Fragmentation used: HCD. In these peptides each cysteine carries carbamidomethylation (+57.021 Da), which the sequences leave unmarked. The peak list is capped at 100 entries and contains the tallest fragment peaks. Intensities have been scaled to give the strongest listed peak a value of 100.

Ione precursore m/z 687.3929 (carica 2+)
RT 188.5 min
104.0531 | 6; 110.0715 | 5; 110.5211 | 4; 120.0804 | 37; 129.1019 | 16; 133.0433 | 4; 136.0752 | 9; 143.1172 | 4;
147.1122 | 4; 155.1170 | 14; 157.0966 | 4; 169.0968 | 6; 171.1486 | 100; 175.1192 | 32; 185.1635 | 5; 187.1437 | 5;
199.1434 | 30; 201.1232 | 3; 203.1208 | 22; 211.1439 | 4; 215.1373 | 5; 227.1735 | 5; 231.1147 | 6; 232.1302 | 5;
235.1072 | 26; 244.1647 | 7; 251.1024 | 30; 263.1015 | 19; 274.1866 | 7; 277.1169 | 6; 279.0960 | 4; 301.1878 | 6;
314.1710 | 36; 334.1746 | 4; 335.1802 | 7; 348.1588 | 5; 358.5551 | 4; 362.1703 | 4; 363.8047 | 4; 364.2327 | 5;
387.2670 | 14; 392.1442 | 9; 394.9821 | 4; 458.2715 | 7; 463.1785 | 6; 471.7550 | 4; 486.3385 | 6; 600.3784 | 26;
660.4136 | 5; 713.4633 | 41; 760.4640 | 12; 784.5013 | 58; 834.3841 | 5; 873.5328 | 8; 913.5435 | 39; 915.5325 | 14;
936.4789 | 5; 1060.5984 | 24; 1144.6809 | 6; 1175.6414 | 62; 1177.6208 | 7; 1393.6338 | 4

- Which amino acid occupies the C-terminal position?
  The residue is arginine (R).

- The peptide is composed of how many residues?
  Length: 12 residues.

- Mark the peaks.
  175.1192 is y1 +R; 274.1866 is y2 +V; 387.2670 is y3 +I; 486.3385 is y4 +V; 600.3784 is y5 +N; 713.4633 is y6 +L; 784.5013 is y7 +A; 913.5435 is y8 +E; 1060.5984 is y9 +F; 1175.6414 is y10 +D; 199.1434 is b2 +VV; 314.1710 is b3 +D; 171.1486 is a2; 235.1072 is internal-DF-CO; 263.1015 is internal-DF; 277.1169 is internal-FE; 362.1703 is internal-VDF; 392.1442 is internal-DFE; 463.1785 is internal-DFEA; 120.0804 is Imm-F

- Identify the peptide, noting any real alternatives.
  VVDFEALNVIVR, near certain